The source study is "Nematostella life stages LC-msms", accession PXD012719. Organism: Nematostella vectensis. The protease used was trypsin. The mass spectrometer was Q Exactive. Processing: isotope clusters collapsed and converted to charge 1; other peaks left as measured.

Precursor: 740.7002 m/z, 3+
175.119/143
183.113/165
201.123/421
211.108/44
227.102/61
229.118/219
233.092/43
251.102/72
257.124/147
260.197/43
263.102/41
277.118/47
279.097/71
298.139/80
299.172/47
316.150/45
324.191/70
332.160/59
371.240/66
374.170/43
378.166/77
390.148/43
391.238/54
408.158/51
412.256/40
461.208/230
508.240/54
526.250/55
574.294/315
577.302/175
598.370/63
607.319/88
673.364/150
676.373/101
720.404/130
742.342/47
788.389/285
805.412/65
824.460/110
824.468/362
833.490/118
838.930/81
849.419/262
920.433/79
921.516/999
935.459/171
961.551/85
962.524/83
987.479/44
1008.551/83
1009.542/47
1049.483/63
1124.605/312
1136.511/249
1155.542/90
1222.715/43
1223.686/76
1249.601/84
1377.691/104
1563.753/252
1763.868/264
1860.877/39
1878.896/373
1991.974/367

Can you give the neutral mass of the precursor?
2219.079 Da, calculated as (m/z − 1.00728) × 3.

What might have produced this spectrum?
EVLDSLGEKLSEDEVGEMIK (99%)

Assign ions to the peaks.
260.197 (y2 +IK), 391.238 (y3 +M), 577.302 (y5 +GE), 676.373 (y6 +V), 805.412 (y7 +E), 920.433 (y8 +D), 1049.483 (y9 +E), 1136.511 (y10 +S), 1249.601 (y11 +L), 1377.691 (y12 +K), 1563.753 (y14 +GE), 838.930 (y15^2 +L), 1763.868 (y16 +S), 1878.896 (y17 +D), 1991.974 (y18 +L), 229.118 (b2 +EV), 788.389 (y7-NH3), 1860.877 (y17-H2O), 987.479 (y18-H2O^2), 211.108 (b2-H2O), 324.191 (b3-H2O), 526.250 (b5-H2O), 201.123 (a2), 298.139 (int. LDS-H2O), 316.150 (int. LDS)

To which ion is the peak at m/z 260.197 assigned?
You are looking at y2 at m/z 260.197, which corresponds to the last 2 residues (IK), charge 1+.